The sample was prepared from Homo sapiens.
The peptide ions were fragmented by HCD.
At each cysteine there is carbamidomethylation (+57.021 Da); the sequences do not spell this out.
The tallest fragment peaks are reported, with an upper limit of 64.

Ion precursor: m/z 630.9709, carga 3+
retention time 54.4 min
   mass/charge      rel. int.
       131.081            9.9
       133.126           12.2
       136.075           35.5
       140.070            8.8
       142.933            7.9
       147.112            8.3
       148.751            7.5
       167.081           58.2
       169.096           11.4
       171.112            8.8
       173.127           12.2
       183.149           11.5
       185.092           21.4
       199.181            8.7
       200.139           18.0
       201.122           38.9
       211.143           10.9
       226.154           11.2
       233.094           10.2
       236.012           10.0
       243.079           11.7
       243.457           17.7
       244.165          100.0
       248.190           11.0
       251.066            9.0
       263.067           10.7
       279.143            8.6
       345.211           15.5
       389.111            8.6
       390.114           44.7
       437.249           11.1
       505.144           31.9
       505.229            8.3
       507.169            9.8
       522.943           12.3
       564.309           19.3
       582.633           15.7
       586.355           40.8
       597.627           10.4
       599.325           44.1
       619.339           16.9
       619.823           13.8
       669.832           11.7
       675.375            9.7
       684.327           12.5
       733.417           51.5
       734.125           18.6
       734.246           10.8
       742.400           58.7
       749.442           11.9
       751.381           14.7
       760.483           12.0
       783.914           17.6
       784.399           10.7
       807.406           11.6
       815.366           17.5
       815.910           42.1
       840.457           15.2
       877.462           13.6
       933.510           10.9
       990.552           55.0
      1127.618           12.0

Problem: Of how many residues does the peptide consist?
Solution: Residues: 16.

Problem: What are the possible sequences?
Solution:
#1 EMM[+15.9949]DLQHGSLFLQTPK [0.99]

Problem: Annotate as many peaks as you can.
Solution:
  147.112 y1+
  173.127 int(SL-CO)
  201.122 int(SL)
  226.154 y2-H2O+
  233.094 a2+
  243.079 b2-H2O+
  244.165 y2+
  263.067 int(M[+15.9949]D)
  345.211 y3+
  390.114 b3-H2O+
  505.144 b4-H2O+
  564.309 y10++
  586.355 y5+
  619.339 y11-H2O++
  619.823 y11-NH3++
  733.417 y6+
  742.400 y13++
  783.914 y14-CH4SO++
  807.406 y14-NH3++
  815.366 b14-H2O++
  815.910 y14++
  990.552 y9+
  1127.618 y10+

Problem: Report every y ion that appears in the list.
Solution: y1, y2, y3, y5, y6, y9, y10, y13 and y14.

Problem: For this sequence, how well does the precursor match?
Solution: The computed m/z is 630.9745; the error is therefore -5.6 ppm.

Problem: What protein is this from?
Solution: L-lactate dehydrogenase B chain (LDHB, P07195), residues 62 to 77.